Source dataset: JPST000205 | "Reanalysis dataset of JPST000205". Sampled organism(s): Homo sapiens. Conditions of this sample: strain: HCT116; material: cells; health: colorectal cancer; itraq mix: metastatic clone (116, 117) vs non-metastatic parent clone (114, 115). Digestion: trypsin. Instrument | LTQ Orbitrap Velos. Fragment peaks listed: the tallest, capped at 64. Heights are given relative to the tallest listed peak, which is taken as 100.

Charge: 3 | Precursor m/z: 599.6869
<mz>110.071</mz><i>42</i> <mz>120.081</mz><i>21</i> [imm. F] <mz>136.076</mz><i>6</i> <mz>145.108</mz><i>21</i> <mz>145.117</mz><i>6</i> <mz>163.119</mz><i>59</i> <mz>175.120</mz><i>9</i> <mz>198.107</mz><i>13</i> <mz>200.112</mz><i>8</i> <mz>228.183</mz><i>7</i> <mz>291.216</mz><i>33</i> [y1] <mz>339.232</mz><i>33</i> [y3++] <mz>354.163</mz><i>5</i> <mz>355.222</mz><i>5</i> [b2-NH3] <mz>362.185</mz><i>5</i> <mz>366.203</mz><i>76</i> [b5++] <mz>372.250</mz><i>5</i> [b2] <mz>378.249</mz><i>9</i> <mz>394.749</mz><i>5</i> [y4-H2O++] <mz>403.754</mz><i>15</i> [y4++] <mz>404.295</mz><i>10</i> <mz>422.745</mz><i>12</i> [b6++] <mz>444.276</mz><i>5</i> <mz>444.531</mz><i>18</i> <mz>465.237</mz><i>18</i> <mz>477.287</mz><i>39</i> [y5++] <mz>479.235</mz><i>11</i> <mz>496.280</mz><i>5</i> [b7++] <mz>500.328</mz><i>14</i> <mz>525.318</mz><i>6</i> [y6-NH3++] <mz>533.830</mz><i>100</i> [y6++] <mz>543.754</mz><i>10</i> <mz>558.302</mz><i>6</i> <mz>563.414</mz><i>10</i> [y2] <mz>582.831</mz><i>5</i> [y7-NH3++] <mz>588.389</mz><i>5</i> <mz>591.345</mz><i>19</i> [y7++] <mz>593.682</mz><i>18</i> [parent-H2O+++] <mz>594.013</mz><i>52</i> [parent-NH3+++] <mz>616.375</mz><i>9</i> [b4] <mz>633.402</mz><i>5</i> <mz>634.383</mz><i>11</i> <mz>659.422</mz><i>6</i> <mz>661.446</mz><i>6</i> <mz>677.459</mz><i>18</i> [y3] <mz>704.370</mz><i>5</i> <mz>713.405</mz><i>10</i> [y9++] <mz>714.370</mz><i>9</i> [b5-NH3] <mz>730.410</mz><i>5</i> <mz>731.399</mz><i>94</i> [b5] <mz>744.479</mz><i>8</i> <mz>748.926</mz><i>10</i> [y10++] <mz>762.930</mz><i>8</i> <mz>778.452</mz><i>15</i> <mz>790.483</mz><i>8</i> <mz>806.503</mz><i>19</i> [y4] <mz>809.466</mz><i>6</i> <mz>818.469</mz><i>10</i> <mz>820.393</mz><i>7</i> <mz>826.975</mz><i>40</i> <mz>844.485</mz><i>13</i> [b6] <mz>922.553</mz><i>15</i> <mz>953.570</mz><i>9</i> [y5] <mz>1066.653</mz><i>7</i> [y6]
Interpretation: (+144.10)-RAPFDLFENK(+144.10)K(+144.10), confident, 99%
PTMs: an iTRAQ 4-plex tag on the N-terminus, an iTRAQ 4-plex tag on K10 and an iTRAQ 4-plex tag on K11 | Formula: C75[13C]9H133N20[15N]3O20 | Error: +4.4 ppm | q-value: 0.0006 | Order not shown by the fragments: P3-F4